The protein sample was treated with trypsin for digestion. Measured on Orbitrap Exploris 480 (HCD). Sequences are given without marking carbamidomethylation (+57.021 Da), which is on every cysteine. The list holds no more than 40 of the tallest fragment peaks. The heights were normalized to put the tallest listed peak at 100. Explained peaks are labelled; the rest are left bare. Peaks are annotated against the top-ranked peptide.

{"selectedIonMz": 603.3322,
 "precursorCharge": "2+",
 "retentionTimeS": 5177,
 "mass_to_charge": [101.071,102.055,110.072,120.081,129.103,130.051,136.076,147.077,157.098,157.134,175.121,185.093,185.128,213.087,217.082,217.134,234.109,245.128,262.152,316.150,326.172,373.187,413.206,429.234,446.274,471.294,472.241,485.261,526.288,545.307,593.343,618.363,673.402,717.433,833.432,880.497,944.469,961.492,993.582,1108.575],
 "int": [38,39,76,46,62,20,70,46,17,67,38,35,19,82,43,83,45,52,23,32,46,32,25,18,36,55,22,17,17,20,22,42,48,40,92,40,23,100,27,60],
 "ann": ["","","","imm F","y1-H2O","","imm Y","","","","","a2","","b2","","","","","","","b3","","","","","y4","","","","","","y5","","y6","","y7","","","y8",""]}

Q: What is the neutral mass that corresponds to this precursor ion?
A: Take the m/z, subtract 1.00728, multiply what remains by 2, and you get 1204.650 Da.

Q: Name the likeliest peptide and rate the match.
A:
- PDLYVFPNLK (0.99)

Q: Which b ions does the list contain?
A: b2 and b3.